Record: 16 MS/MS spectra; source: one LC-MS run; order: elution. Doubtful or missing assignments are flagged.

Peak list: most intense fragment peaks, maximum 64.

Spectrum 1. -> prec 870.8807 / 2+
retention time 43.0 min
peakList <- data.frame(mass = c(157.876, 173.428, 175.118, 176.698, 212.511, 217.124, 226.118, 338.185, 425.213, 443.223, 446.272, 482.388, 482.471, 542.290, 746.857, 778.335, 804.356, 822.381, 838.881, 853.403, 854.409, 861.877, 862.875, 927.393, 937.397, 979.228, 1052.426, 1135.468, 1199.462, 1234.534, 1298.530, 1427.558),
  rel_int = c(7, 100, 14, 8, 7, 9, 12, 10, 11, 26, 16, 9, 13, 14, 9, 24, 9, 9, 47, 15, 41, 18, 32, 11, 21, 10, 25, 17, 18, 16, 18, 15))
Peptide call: ANKEVM[+15.9949]DSC[+58.0055]NESALR
Assignment confidence: 0.90
Alternatives: nothing close
What each peak is: y_1 175.118, y_4 446.272, y_8 937.397, y_9 1052.426, y_10 1199.462, y_11 1298.530, y_12 1427.558, y_13++ 778.335, b_4 443.223, b_5 542.290, b_7 804.356, y_10-CH4SO 1135.468, y_11-CH4SO 1234.534, b_4-H2O 425.213, precursor-CH4SO++ 838.881, precursor-H2O++ 861.877

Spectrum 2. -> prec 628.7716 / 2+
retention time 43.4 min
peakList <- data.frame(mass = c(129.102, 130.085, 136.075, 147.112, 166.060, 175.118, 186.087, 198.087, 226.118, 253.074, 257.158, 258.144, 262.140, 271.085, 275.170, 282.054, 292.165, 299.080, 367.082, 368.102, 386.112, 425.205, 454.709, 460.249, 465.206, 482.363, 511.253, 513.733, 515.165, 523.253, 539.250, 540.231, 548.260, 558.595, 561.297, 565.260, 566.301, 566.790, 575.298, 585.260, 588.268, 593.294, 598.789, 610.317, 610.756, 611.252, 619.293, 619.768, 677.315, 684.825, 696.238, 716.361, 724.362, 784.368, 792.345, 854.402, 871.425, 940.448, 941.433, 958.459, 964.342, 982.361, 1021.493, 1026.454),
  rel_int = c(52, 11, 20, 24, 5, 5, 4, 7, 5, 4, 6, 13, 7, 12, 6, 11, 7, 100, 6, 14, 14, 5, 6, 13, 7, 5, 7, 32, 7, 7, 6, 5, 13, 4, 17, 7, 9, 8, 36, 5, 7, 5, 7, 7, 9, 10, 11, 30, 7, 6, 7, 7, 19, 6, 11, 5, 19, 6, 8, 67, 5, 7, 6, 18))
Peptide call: C[+58.0055]HSFYTGQQK
Assignment confidence: 0.90
Alternatives: nothing close
What each peak is: y_1 147.112, y_2 275.170, y_4 460.249, y_5 561.297, y_6 724.362, y_7 871.425, y_8 958.459, y_9++ 548.260, b_2 299.080, b_3 386.112, b_5 696.238, b_8 982.361, y_1-H2O 129.102, y_1-NH3 130.085, y_2-H2O 257.158, y_2-NH3 258.144, y_7-NH3 854.402, y_8-H2O 940.448, y_8-NH3 941.433, y_9-H2O++ 539.250, b_3-H2O 368.102, b_4-H2O 515.165, a_2 271.085, precursor-H2O++ 619.768, internal GQ 186.087, imm Y 136.075

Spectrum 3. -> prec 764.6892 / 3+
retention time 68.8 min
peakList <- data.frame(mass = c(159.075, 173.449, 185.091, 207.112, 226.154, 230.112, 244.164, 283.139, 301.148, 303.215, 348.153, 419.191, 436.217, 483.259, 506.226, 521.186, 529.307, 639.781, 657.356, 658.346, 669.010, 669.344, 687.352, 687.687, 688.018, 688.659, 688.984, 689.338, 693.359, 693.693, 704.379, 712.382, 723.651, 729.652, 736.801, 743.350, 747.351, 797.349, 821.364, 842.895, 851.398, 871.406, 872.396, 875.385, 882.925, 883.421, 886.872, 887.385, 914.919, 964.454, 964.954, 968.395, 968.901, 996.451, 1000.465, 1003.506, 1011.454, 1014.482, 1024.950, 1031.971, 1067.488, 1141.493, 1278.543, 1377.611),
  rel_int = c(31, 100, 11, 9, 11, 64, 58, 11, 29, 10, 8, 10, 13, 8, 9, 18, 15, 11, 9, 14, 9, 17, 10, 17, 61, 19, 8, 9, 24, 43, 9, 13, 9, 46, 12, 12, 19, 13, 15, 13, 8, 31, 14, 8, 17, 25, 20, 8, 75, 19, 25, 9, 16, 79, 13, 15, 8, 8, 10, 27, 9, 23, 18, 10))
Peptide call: TGAAYSGGHIVHGC[+58.0055]ANAM[+15.9949]YLPK
Assignment confidence: 0.90
Alternatives: nothing close
What each peak is: y_2 244.164, y_10 1141.493, y_11 1278.543, y_11++ 639.781, y_12 1377.611, y_15++ 842.895, y_16++ 871.406, y_17++ 914.919, y_18++ 996.451, y_19++ 1031.971, y_20++ 1067.488, b_2 159.075, b_3 230.112, b_4 301.148, b_18++ 886.872, b_19++ 968.395, b_20++ 1024.950, y_2-H2O 226.154, y_17-CH4SO++ 882.925, y_18-CH4SO++ 964.454, b_4-H2O 283.139, precursor-CH4SO+++ 743.350, y_17-CH4SO++ isotope 883.421, y_18-CH4SO++ isotope 964.954, b_19++ isotope 968.901

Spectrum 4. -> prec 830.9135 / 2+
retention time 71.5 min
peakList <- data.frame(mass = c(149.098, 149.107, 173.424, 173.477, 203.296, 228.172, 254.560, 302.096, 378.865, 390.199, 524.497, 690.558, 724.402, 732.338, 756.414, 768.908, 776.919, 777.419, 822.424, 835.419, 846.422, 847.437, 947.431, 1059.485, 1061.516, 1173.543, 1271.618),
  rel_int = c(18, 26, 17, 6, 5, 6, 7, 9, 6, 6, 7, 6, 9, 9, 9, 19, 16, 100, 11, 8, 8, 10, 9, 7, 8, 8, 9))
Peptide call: LRC[+58.0055]SVDTPELVNEK
Assignment confidence: 0.60
Alternatives: nothing close
What each peak is: y_3 390.199, b_6 732.338, b_9 1059.485, b_11 1271.618

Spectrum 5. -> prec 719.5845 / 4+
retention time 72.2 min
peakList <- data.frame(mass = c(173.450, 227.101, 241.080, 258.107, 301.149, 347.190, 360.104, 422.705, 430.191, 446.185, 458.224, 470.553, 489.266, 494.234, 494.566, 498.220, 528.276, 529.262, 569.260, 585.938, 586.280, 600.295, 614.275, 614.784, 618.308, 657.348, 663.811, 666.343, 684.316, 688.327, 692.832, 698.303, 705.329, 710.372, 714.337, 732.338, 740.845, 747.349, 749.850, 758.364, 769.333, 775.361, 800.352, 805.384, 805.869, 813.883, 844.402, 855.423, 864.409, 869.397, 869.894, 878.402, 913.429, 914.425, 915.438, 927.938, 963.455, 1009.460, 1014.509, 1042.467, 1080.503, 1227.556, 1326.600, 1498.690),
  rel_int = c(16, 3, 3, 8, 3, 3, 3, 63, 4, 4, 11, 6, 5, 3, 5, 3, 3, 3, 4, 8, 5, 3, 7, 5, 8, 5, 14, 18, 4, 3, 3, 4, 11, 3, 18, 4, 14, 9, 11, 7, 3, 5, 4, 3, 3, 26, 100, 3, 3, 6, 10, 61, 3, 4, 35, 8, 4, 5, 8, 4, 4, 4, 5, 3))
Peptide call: [+42.0106]-SEEM[+15.9949]NKELEGQVTAQEVAPEEAAAEK
Assignment confidence: 0.90
Alternatives: nothing close
What each peak is: y_3 347.190, y_5 489.266, y_6 618.308, y_7 747.349, y_8 844.402, y_8++ 422.705, y_9 915.438, y_9++ 458.224, y_10 1014.509, y_6-H2O 600.295, y_17-H2O++ 855.423, b_2-H2O 241.080, internal PE 227.101, internal QE 258.107, internal TAQ 301.149, internal TAQE 430.191, internal PEEAA 498.220

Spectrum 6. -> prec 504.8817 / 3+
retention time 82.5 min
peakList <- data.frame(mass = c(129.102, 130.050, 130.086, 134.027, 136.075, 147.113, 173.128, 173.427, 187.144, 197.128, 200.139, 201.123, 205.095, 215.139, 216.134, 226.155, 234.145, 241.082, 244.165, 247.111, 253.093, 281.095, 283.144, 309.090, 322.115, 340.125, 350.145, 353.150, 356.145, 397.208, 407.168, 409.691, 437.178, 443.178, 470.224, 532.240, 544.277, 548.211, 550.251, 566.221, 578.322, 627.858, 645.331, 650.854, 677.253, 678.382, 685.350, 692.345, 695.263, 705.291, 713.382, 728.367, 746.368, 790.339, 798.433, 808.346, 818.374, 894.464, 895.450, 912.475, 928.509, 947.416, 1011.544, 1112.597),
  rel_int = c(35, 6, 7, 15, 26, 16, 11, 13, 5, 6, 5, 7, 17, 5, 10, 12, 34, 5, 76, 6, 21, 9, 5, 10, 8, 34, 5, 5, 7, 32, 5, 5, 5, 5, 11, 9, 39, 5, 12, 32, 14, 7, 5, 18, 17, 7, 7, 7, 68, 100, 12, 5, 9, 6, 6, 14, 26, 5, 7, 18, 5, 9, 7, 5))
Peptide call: DHSPEELC[+58.0055]FYSK
Assignment confidence: 0.90
Alternatives: nothing close
What each peak is: y_1 147.113, y_2 234.145, y_3 397.208, y_4 544.277, y_5 705.291, y_5++ 353.150, y_6 818.374, y_6++ 409.691, y_7 947.416, b_2 253.093, b_3 340.125, b_4 437.178, b_5 566.221, b_6 695.263, b_7 808.346, y_1-H2O 129.102, y_1-NH3 130.086, y_2-H2O 216.134, b_3-H2O 322.115, b_5-H2O 548.211, b_6-H2O 677.253, b_7-H2O 790.339, internal C[+58.0055]F-CO 281.095, internal C[+58.0055]F 309.090, internal PEE 356.145, internal SPEE 443.178, imm Y 136.075

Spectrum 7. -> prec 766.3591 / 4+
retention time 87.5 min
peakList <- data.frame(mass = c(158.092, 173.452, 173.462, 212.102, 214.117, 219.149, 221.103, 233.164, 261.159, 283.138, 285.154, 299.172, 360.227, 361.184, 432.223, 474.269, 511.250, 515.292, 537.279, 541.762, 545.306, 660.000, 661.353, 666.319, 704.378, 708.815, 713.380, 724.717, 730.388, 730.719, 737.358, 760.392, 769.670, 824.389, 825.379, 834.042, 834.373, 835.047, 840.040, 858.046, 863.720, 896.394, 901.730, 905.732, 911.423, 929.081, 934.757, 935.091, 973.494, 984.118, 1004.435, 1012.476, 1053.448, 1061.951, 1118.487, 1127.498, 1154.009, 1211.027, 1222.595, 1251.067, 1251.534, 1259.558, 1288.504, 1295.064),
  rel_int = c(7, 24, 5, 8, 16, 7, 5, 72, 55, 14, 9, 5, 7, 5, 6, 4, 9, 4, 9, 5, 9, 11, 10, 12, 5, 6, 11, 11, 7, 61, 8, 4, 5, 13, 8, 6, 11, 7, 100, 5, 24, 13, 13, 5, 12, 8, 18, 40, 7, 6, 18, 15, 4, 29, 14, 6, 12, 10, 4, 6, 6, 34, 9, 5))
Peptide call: LFVNAPNAIDGNYKEKC[+58.0055]DTSSAEFQSR
Assignment confidence: 0.90
Alternatives: nothing close
What each peak is: y_4 537.279, y_5 666.319, y_6 737.358, y_7 824.389, y_8 911.423, y_9 1012.476, y_10 1127.498, y_11 1288.504, y_17++ 1004.435, y_18++ 1061.951, y_19++ 1118.487, y_20++ 1154.009, y_20+++ 769.670, y_21++ 1211.027, y_22++ 1259.558, y_22+++ 840.040, y_23++ 1295.064, y_23+++ 863.720, y_24+++ 901.730, y_25+++ 934.757, b_2 261.159, b_3 360.227, b_4 474.269, b_5 545.306, y_1-NH3 158.092, y_18-NH3++ 1053.448, a_2 233.164, internal PN 212.102, internal VN 214.117, internal NAP 283.138, internal VNA 285.154, internal NAI 299.172, internal FVN 361.184, internal FVNA 432.223, internal PNAID 511.250, y_25+++ isotope 935.091

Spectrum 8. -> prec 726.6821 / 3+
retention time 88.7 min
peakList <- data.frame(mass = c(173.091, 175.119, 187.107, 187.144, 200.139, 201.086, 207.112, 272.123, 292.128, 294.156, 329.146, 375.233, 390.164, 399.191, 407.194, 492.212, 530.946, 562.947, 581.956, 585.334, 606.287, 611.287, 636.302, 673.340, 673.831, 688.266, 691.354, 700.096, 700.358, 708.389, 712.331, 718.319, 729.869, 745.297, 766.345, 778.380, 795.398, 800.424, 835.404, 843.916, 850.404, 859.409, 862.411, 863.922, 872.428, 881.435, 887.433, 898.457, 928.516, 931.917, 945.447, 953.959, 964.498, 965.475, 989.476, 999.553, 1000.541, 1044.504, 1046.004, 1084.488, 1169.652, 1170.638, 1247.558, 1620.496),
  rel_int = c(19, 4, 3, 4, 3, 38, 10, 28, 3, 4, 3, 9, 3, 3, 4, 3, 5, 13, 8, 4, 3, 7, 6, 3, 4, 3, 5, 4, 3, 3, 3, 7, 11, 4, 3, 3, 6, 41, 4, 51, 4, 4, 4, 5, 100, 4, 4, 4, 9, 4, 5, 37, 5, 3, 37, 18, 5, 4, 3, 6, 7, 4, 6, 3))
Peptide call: AEAYGPMC[+58.0055]QGIAKPVNDLSR
Assignment confidence: 0.90
Alternatives: nothing close
What each peak is: y_1 175.119, y_3 375.233, y_7 800.424, y_8 928.516, y_9 999.553, y_11 1169.652, y_11++ 585.334, y_13++ 729.869, y_14++ 795.398, y_15++ 843.916, y_16++ 872.428, y_17++ 953.959, y_18++ 989.476, b_2 201.086, b_3 272.123, b_5 492.212, y_15-NH3++ 835.404, y_16-NH3++ 863.922, y_17-NH3++ 945.447, a_2 173.091, internal AK 200.139, internal AYG 292.128, internal VND 329.146

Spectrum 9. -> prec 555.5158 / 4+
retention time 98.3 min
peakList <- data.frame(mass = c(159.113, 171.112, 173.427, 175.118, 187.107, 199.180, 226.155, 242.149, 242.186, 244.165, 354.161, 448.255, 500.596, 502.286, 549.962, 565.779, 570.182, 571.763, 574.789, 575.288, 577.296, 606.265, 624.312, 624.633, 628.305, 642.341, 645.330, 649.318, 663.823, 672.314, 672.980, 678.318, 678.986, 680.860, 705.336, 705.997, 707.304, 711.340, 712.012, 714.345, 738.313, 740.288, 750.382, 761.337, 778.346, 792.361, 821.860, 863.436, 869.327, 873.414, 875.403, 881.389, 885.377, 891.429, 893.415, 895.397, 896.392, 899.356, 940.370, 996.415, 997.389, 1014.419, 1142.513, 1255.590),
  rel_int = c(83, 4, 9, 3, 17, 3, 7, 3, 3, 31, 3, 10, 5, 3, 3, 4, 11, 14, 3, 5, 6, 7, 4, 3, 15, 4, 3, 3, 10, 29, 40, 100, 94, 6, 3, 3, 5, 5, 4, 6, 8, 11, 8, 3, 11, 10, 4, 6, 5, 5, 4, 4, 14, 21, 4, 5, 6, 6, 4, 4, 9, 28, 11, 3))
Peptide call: SVYRDGNTAIKEFC[+58.0055]EGFPK
Assignment confidence: 0.90
Alternatives: nothing close
What each peak is: y_2 244.165, y_4 448.255, y_5 577.296, y_6 738.313, y_7 885.377, y_8 1014.419, y_9 1142.513, y_9++ 571.763, y_10 1255.590, y_10++ 628.305, y_11++ 663.823, y_12++ 714.345, y_18+++ 711.340, b_2 187.107, b_6 678.318, b_7 792.361, b_8 893.415, y_2-H2O 226.155, y_8-H2O 996.415, y_8-NH3 997.389, y_12-H2O++ 705.336, b_8-H2O 875.403, a_2 159.113, internal IK 242.186

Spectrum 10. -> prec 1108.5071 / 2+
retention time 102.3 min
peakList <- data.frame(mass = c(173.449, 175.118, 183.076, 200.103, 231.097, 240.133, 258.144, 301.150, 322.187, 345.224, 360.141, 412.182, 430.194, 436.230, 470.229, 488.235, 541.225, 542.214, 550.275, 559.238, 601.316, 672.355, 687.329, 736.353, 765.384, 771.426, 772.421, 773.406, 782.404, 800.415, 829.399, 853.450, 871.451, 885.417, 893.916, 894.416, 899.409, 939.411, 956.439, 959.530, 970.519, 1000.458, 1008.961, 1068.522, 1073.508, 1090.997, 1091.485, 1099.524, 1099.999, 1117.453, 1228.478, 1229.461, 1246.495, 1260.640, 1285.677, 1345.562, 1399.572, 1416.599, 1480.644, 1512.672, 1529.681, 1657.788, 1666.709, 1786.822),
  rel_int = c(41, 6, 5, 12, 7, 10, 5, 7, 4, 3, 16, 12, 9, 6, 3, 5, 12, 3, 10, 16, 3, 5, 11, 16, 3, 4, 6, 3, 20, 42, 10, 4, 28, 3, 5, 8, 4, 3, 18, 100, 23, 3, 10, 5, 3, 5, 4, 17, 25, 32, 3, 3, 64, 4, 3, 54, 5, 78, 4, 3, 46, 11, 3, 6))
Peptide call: AQTEEKLAVEC[+58.0055]GYWNNFR
Assignment confidence: 0.90
Alternatives: nothing close
What each peak is: y_1 175.118, y_2 322.187, y_3 436.230, y_4 550.275, y_5 736.353, y_6 899.409, y_7 956.439, y_8 1117.453, y_9 1246.495, y_10 1345.562, y_11 1416.599, y_12 1529.681, y_13 1657.788, y_13++ 829.399, y_14 1786.822, y_14++ 893.916, y_16++ 1008.961, b_2 200.103, b_3 301.150, b_4 430.194, b_5 559.238, b_6 687.329, b_7 800.415, b_8 871.451, b_9 970.519, y_7-NH3 939.411, y_9-H2O 1228.478, y_9-NH3 1229.461, y_11-NH3 1399.572, y_12-NH3 1512.672, b_2-NH3 183.076, b_4-H2O 412.182, b_5-H2O 541.225, b_5-NH3 542.214, b_7-H2O 782.404, b_8-H2O 853.450, a_7 772.421, precursor-NH3++ 1099.999, internal TE 231.097, internal EK-H2O 240.133, internal EK 258.144, internal TEE 360.141, internal TEEK 488.235, y_14++ isotope 894.416

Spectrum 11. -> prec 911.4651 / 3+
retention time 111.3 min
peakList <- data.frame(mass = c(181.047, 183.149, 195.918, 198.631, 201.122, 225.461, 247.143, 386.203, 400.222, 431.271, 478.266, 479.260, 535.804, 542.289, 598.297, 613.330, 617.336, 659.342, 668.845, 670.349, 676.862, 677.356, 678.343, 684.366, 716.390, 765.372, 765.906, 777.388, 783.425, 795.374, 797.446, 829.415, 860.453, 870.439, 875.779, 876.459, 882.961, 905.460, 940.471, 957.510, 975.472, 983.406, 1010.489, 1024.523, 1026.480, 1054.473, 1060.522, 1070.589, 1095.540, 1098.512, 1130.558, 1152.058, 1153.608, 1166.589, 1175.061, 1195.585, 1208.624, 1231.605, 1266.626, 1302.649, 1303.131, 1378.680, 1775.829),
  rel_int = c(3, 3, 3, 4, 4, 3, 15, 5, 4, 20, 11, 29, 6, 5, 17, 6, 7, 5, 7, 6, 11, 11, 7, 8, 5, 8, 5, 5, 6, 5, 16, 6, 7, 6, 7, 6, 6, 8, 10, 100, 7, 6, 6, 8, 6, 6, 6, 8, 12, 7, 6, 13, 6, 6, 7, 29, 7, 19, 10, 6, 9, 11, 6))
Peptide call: KAADAAAAIGEGLQSFC[+58.0055]IPGSVADQRK
Assignment confidence: 0.90
Alternatives: nothing close
What each peak is: y_3 431.271, y_5 617.336, y_8 860.453, y_9 957.510, y_9++ 479.260, y_10 1070.589, y_10++ 535.804, y_11 1231.605, y_12 1378.680, y_18++ 975.472, y_26++ 1302.649, b_4 386.203, b_8 670.349, b_9 783.425, b_18 1775.829, y_9-NH3 940.471, b_15-H2O++ 668.845, precursor-H2O+++ 905.460

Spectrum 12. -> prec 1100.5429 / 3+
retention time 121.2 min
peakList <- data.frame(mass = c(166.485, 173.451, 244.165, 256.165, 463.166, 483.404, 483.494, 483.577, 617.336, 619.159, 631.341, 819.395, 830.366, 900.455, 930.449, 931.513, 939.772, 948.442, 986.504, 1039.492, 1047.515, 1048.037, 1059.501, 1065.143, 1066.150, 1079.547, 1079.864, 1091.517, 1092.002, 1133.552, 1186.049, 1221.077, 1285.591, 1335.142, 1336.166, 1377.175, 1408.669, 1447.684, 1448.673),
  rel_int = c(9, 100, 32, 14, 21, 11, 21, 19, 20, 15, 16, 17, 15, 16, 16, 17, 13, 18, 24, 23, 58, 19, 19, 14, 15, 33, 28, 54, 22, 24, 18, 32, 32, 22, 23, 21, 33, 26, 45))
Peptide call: AIAEVFVEAM[+15.9949]GEEGKYAELLGKESDTNAGVR
Assignment confidence: 0.90
Alternatives: nothing close
What each peak is: y_6 617.336, y_8 819.395, y_9 948.442, y_11 1133.552, y_23++ 1221.077, y_24++ 1285.591, y_25++ 1335.142, y_26++ 1408.669, b_3 256.165, b_6 631.341, b_10-H2O 1059.501

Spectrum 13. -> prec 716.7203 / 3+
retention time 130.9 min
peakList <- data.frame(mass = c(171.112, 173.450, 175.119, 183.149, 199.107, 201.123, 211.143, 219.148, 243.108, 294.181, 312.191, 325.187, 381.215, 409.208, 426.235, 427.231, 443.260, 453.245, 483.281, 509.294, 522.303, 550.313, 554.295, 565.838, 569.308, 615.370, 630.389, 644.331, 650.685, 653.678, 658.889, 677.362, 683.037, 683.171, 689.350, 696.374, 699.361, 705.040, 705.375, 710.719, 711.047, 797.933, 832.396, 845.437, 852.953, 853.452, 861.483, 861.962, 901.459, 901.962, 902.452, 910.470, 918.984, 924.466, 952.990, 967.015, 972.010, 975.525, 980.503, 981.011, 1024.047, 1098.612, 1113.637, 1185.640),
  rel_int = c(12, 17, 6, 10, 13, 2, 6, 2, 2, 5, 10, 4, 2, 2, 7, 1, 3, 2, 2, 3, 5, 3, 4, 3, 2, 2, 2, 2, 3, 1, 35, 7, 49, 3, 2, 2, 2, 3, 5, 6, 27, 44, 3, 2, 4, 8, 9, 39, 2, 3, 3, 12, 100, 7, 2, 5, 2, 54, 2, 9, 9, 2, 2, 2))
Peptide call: TPLNQYDSVIRPLEAYLR
Assignment confidence: 0.99
Alternatives: nothing close
What each peak is: y_1 175.119, y_4 522.303, y_7 861.483, y_8++ 509.294, y_9++ 565.838, y_10++ 615.370, y_11++ 658.889, y_13++ 797.933, y_14++ 861.962, y_15++ 918.984, y_16++ 975.525, y_16+++ 650.685, y_17++ 1024.047, y_17+++ 683.037, b_2 199.107, b_3 312.191, b_4 426.235, b_5 554.295, b_11++ 644.331, y_9-NH3 1113.637, y_14-H2O++ 852.953, y_14-NH3++ 853.452, y_15-NH3++ 910.470, y_16-NH3++ 967.015, b_3-H2O 294.181, b_4-NH3 409.208, a_2 171.112, precursor-H2O+++ 710.719, precursor-NH3+++ 711.047, internal PL-CO 183.149, internal PL 211.143, internal NQ 243.108, internal PLN 325.187, internal PLNQ 453.245

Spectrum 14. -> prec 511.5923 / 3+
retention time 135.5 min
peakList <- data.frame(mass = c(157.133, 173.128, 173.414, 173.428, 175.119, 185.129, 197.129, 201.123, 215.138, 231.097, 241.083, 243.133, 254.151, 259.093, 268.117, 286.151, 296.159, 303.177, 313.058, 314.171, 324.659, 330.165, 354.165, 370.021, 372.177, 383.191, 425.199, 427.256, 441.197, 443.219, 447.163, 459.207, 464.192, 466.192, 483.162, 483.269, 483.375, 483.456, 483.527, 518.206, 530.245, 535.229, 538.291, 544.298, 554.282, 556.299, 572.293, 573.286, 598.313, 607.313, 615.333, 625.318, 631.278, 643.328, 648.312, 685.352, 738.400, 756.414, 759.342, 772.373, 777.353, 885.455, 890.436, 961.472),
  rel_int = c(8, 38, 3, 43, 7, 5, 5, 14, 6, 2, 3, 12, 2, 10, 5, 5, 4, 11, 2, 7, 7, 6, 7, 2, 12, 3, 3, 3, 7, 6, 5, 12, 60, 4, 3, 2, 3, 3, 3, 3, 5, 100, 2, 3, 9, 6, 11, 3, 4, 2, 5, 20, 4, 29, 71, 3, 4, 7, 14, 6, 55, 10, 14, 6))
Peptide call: SLEELAIELAC[+58.0055]QR
Assignment confidence: 0.90
Alternatives: nothing close
What each peak is: y_1 175.119, y_2 303.177, y_3 464.192, y_4 535.229, y_4++ 268.117, y_5 648.312, y_5++ 324.659, y_6 777.353, y_7 890.436, y_8 961.472, b_2 201.123, b_3 330.165, b_4 459.207, b_5 572.293, b_6 643.328, b_7 756.414, b_8 885.455, y_2-NH3 286.151, y_3-NH3 447.163, y_4-NH3 518.206, y_6-H2O 759.342, b_4-H2O 441.197, b_5-H2O 554.282, b_6-H2O 625.318, b_7-H2O 738.400, a_2 173.128, a_5 544.298, a_6 615.333, internal LA-CO 157.133, internal LA 185.129, internal LE-CO 215.138, internal EE-CO 231.097, internal EE-H2O 241.083, internal LE 243.133, internal EE 259.093, internal ELA-H2O 296.159, internal ELA 314.171, internal LEE-H2O 354.165, internal LEE 372.177, internal ELAI 427.256

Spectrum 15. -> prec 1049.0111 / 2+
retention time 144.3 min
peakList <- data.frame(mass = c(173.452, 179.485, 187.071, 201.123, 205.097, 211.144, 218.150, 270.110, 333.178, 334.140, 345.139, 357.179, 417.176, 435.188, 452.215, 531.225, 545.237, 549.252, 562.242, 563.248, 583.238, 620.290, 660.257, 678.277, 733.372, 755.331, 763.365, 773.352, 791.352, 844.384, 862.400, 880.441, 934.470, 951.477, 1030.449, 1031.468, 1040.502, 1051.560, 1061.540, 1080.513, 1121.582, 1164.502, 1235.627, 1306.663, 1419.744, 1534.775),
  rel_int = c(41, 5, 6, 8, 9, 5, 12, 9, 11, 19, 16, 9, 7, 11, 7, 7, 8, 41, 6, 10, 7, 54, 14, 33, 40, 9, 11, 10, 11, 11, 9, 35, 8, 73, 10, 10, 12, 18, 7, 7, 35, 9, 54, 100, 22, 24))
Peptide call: FGETQDIANAVAFLASEDAK
Assignment confidence: 0.95
Alternatives: nothing close
What each peak is: y_2 218.150, y_3 333.178, y_5 549.252, y_6 620.290, y_7 733.372, y_8 880.441, y_9 951.477, y_11 1121.582, y_12 1235.627, y_13 1306.663, y_14 1419.744, y_15 1534.775, b_2 205.097, b_3 334.140, b_4 435.188, b_5 563.248, b_6 678.277, b_7 791.352, b_8 862.400, y_2-NH3 201.123, b_4-H2O 417.176, b_5-H2O 545.237, b_6-H2O 660.257, b_7-H2O 773.352, b_8-H2O 844.384, b_10-NH3 1030.449, a_7 763.365, precursor-NH3++ 1040.502, internal GE 187.071, internal TQD 345.139, internal QDI 357.179

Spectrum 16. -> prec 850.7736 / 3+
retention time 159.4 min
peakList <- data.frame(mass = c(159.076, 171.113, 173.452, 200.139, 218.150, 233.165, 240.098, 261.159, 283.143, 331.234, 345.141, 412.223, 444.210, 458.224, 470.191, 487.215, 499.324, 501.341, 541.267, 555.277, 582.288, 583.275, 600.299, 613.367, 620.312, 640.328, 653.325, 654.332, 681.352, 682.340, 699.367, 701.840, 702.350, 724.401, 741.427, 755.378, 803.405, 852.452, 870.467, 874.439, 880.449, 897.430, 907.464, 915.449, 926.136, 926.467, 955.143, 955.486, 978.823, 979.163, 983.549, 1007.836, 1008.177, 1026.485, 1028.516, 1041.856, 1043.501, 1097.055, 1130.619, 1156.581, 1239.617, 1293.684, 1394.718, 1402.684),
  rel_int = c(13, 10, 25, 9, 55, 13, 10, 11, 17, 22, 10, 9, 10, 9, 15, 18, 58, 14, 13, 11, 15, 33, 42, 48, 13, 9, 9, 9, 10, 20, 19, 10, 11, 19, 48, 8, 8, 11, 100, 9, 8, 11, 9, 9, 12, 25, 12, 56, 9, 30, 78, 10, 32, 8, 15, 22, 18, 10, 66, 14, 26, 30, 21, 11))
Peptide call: SAVDNIVSEQLTYFLEQNPAIAK
Assignment confidence: 0.99
Alternatives: nothing close
What each peak is: y_2 218.150, y_3 331.234, y_5 499.324, y_6 613.367, y_7 741.427, y_8 870.467, y_9 983.549, y_10 1130.619, y_11 1293.684, b_2 159.076, b_5 487.215, b_6 600.299, b_7 699.367, b_9 915.449, b_10 1043.501, b_11 1156.581, y_2-H2O 200.139, y_7-NH3 724.401, y_8-H2O 852.452, b_5-NH3 470.191, b_6-H2O 582.288, b_6-NH3 583.275, b_7-H2O 681.352, b_7-NH3 682.340, b_9-H2O 897.430, b_12-H2O 1239.617, b_13-H2O 1402.684, internal AV 171.113, internal FL-CO 233.165, internal FL 261.159, internal SEQ 345.141, internal VSEQ 444.210, internal SEQL 458.224

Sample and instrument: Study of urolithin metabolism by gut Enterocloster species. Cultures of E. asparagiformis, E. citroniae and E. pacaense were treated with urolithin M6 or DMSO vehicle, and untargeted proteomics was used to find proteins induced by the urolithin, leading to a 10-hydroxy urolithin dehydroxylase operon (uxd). Sample details: material: cell lysate; treatment: vehicle (DMSO); time: 4 h. The proteins underwent trypsin digestion. Spectra were acquired on Orbitrap Fusion.